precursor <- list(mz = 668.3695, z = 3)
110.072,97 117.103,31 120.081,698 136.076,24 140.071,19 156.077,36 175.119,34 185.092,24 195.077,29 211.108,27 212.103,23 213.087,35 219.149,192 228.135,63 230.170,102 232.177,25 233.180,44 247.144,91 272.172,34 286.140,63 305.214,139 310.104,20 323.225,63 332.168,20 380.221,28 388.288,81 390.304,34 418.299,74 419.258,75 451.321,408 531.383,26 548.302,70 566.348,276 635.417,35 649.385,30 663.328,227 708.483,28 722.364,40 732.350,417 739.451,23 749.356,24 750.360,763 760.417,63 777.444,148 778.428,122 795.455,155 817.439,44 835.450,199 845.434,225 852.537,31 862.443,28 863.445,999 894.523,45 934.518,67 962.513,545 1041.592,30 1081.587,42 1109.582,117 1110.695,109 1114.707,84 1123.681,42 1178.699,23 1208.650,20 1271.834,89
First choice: [+304.2071]-NEDSLVFVQTDK[+304.2071]
Conf.: high, 99%
PTMs: a TMTpro tag on the N-terminus and a TMTpro tag on K12
Precursor error: -0.1 ppm
Explained intensity: 79%
Backbone bonds with an ion: 10 of 11
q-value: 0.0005
Protein: Alpha-2-macroglobulin (A2M, P01023)
Position in protein: 124-135
Organism: Homo sapiens
Observed mass: 2002.087 Da
Order not shown by the fragments: Q9-T10
Peak assignments:
110.072,97(?) 117.103,31(?) 120.081,698(imm. F) 136.076,24(?) 140.071,19(?) 156.077,36(?) 175.119,34(?) 185.092,24(?) 195.077,29(?) 211.108,27(?) 212.103,23(?) 213.087,35(?) 219.149,192(internal VF-CO) 228.135,63(internal VQ) 230.170,102(?) 232.177,25(?) 233.180,44(?) 247.144,91(internal VF) 272.172,34(?) 286.140,63(?) 305.214,139(cleaved tag) 310.104,20(?) 323.225,63(?) 332.168,20(?) 380.221,28(?) 388.288,81(?) 390.304,34(?) 418.299,74(?) 419.258,75(b1) 451.321,408(y1) 531.383,26(?) 548.302,70(b2) 566.348,276(y2) 635.417,35(?) 649.385,30(y3-H2O) 663.328,227(b3) 708.483,28(?) 722.364,40(a4) 732.350,417(b4-H2O) 739.451,23(?) 749.356,24(?) 750.360,763(b4) 760.417,63(?) 777.444,148(y4-H2O) 778.428,122(y4-NH3) 795.455,155(y4) 817.439,44(?) 835.450,199(a5) 845.434,225(b5-H2O) 852.537,31(?) 862.443,28(?) 863.445,999(b5) 894.523,45(y5) 934.518,67(a6) 962.513,545(b6) 1041.592,30(y6) 1081.587,42(a7) 1109.582,117(b7) 1110.695,109(?) 1114.707,84(?) 1123.681,42(?) 1178.699,23(?) 1208.650,20(b8) 1271.834,89(?)

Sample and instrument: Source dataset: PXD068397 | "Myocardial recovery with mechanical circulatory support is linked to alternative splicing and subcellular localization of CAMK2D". Biological source: Homo sapiens. The protein sample was treated with trypsin for digestion. Instrument | Q Exactive HF-X. Peaks come from MaxQuant's processed lists, in which most multiply charged fragments are given as 1+.